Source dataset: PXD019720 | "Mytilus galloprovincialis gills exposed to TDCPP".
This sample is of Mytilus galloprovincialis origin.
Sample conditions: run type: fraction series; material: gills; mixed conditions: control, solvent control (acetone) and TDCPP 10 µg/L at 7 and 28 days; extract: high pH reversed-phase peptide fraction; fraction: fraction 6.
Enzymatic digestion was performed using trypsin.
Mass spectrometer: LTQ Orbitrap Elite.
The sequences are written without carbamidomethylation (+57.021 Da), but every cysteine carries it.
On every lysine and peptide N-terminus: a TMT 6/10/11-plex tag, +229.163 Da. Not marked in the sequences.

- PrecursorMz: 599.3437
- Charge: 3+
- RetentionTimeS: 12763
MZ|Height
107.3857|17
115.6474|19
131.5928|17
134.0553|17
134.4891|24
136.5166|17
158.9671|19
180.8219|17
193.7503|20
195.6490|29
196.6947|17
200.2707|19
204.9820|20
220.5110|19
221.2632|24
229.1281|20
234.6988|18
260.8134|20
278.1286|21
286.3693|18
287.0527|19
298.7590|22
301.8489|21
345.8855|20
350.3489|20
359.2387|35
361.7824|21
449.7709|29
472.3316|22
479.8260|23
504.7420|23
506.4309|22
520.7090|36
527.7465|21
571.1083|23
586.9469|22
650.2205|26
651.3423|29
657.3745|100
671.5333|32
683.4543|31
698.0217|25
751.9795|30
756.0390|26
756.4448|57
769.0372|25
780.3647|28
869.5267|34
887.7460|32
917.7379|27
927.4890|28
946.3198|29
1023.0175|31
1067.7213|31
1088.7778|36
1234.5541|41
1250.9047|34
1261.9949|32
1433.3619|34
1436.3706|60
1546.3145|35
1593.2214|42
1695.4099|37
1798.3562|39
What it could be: {"NIAEVLLYYEIAR": "probable, 90%"}
Modifications: only the fixed ones; Elemental formula: C81[13C]4H135N18[15N]O23; Theoretical neutral mass: 1795.0083 Da; Explained intensity: 17%; Cleavages seen: 5 of 12; From protein: Glycoside hydrolase family 38 N-terminal domain-containing protein (MGAL_10B019264, A0A8B6DJW8); Protein's organism: Mytilus galloprovincialis; Observed mass: 1795.009 Da; Order not fixed by the main ion series: N1-E4, L7-Y8, Y9-E10, I11-R13
Ion assignments: 657.37: b4, 756.44: b5, 359.24: y3, 869.53: b6, 651.34: y5, 927.49: y7, 229.13: y2-NH3